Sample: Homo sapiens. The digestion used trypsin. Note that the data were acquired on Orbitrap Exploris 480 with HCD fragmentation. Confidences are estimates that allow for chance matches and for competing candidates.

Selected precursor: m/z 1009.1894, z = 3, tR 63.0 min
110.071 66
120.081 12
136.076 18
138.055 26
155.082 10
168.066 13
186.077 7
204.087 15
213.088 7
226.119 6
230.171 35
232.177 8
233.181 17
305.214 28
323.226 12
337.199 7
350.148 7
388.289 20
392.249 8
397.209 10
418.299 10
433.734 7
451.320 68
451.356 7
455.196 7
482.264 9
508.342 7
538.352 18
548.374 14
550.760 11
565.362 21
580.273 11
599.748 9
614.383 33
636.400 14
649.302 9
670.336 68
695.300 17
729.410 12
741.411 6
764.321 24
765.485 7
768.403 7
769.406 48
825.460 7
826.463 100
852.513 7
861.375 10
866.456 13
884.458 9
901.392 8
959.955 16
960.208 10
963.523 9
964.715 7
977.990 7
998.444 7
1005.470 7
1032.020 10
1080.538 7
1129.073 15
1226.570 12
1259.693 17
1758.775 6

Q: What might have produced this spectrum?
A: [+304.2071]-SYDVPPPPMEPDHPFYSNISK[+304.2071] [probable]

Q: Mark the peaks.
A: 451.320 (y1), 538.352 (y2), 765.485 (y4), 852.513 (y5), 1259.693 (y8), 1032.020 (y15++), 1080.538 (y16++), 1129.073 (y17++), 392.249 (b1), 670.336 (b3), 769.406 (b4), 866.456 (b5), 963.523 (b6), 741.411 (a4), 350.148 (int. PDH), 455.196 (int. PPME), 649.302 (int. PPPPME), 110.071 (imm H), 120.081 (imm F), 136.076 (imm Y), 305.214 (intact tag)

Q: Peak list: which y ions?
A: y1, y2, y4, y5, y8, y15, y16 and y17.

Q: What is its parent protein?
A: Probable phosphoglycerate mutase 4 (PGAM4, Q8N0Y7), residues 118 to 138 (not unique: other genes encoding it, 1).